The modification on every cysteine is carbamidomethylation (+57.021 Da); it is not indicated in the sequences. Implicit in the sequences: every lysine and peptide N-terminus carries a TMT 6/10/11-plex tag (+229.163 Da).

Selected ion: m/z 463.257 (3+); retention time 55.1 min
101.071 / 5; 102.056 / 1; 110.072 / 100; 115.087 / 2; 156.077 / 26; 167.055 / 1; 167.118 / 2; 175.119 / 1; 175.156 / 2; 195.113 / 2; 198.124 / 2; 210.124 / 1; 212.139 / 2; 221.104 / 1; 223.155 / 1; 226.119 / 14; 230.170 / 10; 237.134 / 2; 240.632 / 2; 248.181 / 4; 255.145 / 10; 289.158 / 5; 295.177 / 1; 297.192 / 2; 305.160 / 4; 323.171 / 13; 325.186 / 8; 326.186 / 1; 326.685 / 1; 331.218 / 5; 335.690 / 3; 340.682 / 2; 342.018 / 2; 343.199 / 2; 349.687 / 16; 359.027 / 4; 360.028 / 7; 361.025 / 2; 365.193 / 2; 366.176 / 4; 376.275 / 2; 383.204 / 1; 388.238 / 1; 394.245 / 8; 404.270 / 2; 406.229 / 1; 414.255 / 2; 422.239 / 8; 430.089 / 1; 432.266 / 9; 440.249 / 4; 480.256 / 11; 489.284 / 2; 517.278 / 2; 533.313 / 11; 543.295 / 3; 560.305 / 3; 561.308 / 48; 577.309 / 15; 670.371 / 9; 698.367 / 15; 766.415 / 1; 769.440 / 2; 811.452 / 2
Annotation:
y1	156.08
y2	255.15
y3	383.20
y4	480.26
y4²⁺	240.63
y5	577.31
y5²⁺	289.16
b1	331.22
b2	432.27
b3	561.31
b4	698.37
b4²⁺	349.69
b5	811.45
b5²⁺	406.23
y2-H2O	237.13
y3-H2O	365.19
y3-NH3	366.18
b2-H2O	414.26
b3-H2O	543.30
b4-H2O²⁺	340.68
a2	404.27
a3	533.31
a4	670.37
int(PP-CO)	167.12
int(PP)	195.11
int(PQ-CO)	198.12
int(PQ)	226.12
int(PPQ)	323.17
int(PQV)	325.19
int(PPQV)	422.24
imm Q	101.07
imm E	102.06
imm H	110.07
intact tag	230.17
Match: TTEHIPPQVH
Confidence: 0.99
Mods: only the fixed ones
Intensity explained: 84%
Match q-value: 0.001
Peptide ends: one end was not made by the enzyme

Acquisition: The sample was taken from Canis lupus familiaris. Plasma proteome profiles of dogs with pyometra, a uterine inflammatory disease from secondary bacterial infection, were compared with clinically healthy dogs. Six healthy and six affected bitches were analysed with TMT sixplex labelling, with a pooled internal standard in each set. Sample conditions: material: blood plasma. Peptides were produced with trypsin as the protease. Instrument of acquisition: Q Exactive Plus.